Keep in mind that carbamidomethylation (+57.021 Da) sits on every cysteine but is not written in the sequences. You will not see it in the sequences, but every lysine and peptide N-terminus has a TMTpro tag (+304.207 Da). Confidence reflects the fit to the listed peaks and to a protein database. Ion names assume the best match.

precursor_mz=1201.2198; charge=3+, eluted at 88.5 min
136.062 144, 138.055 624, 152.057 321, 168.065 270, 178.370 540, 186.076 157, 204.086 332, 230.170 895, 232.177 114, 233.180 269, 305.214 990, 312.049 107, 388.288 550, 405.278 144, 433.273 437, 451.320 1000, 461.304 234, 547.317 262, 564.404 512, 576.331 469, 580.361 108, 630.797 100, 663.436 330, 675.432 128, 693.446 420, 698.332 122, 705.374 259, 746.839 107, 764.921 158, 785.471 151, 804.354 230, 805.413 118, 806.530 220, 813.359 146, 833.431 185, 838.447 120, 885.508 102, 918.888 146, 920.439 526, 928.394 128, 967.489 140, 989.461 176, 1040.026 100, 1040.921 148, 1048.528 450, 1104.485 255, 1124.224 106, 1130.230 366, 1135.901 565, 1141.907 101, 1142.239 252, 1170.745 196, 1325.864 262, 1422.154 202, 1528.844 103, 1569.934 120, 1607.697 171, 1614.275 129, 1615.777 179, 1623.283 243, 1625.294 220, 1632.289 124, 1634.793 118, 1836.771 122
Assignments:
ion	m/z
y1 +K	451.320
y2 +L	564.404
y3 +E	693.446
y4 +I	806.530
y6 +SK	1325.864
y6²⁺	663.436
y8 +ED	1569.934
y8²⁺	785.471
b1 +Q	433.273
b2 +N	547.317
b5 +GSN	805.413
b6 +D	920.439
y3-H2O	675.432
b7-H3PO4	989.461
b8-H3PO4	1104.485
b9-H3PO4²⁺	630.797
a1	405.278
cleaved tag	305.214
Rank 1: QNGSNDS[Phospho]DRYS[Phospho]DNDEDSKIELK
Confidence in the match: likely
Alternative assignments: QNGSNDS[Phospho]DRY[Phospho]SDNDEDSKIELK (unlikely)
The site of the modification is ambiguous.
Organism: Mus musculus
Precursor neutral mass: 3600.638 Da

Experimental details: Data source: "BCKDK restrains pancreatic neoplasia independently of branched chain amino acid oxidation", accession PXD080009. Source organism: Mus musculus. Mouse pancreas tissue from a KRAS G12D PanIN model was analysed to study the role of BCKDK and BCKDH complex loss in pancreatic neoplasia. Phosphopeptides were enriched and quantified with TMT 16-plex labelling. Experimental condition: material: pancreas tissue; extract: phosphopeptide enrichment (Fe-NTA). Protein cleavage by trypsin. Measured on Orbitrap Fusion Lumos (HCD).